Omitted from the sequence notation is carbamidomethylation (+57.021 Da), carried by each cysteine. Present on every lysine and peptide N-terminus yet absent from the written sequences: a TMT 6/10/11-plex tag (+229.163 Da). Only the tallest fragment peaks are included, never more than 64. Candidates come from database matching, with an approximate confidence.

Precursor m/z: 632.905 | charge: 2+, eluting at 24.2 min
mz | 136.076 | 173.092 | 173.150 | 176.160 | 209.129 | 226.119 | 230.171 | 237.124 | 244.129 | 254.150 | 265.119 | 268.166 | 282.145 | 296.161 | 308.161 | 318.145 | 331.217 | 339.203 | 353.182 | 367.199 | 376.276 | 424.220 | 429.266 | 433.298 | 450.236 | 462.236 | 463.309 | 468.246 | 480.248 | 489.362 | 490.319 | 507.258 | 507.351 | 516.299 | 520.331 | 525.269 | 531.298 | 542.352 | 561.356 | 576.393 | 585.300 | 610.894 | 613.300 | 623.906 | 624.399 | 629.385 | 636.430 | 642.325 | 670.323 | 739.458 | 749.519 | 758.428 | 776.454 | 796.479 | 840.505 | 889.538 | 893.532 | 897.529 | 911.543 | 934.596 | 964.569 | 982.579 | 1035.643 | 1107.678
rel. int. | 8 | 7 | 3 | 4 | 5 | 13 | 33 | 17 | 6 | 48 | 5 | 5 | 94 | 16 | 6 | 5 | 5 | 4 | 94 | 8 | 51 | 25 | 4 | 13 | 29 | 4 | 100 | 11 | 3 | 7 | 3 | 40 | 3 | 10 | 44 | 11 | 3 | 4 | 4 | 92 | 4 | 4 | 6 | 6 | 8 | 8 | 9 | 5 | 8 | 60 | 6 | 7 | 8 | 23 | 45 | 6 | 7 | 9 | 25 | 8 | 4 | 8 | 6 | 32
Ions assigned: 376.276: y(1) +K, 489.362: y(2) +L, 636.430: y(3) +F, 749.519: y(4) +L, 934.596: y(6) +GQ, 331.217: b(1) +T, 516.299: b(3) +GQ, 629.385: b(4) +L, 776.454: b(5) +F, 889.538: b(6) +L, 623.906: precursor-H2O++, 624.399: precursor-NH3++, 230.171: intact tag
Best match: TGQLFLK (0.90)
Modifications: only the fixed ones
Formula: C54[13C]8H103N11[15N]2O14
Backbone bonds with an ion: 5 of 6
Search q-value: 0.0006
Protein: MPN domain-containing protein (CHLRE_01g016050v5, A0A2K3E5Q8)
Protein's organism: Chlamydomonas reinhardtii
Neutral mass: 1263.795 Da

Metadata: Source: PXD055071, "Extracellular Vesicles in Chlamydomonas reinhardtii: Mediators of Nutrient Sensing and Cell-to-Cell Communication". The origin of the sample is Chlamydomonas reinhardtii. For digestion, trypsin was used. The mass spectrometer used was Orbitrap Fusion, with HCD as the fragmentation method.